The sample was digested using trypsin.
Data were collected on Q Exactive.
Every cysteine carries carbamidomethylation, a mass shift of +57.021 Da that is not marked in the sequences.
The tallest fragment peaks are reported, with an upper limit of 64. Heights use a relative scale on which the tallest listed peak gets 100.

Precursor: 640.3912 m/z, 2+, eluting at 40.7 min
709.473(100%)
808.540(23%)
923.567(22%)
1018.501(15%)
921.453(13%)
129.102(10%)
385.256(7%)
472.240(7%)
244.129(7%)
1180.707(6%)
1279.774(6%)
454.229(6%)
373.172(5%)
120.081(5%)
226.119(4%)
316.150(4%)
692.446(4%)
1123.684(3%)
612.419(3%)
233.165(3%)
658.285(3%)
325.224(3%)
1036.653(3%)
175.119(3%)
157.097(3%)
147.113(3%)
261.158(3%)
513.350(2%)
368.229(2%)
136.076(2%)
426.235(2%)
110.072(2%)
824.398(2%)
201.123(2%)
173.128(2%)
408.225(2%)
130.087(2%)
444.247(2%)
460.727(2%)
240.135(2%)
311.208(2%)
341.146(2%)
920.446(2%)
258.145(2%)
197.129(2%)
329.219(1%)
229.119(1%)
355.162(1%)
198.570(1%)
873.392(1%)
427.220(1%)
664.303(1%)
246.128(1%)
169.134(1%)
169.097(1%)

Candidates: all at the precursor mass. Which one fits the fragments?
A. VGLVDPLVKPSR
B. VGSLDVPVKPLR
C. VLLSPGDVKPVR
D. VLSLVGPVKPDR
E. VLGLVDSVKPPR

Option B. Matched b and y ions stand at 4 for A, 13 for B, 2 for C, 2 for D and 2 for E.

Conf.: very high
Fragment assignments: 129.102 is a2, 157.097 is b2, 169.134 is VP-CO internal, 173.128 is SL-CO internal, 175.119 is y1, 197.129 is VP internal, 201.123 is SL internal, 226.119 is b3-H2O, 229.119 is LD internal, 240.135 is GSL-H2O internal, 244.129 is b3, 258.145 is GSL internal, 316.150 is SLD internal, 325.224 is PVK internal, 368.229 is y3-NH3, 373.172 is GSLD internal, 385.256 is y3, 444.247 is a5, 454.229 is b5-H2O, 472.240 is b5, 513.350 is y4, 612.419 is y5, 692.446 is y6-NH3, 709.473 is y6, 808.540 is y7, 923.567 is y8, 1036.653 is y9, 1123.684 is y10, 1180.707 is y11, 1279.774 is parent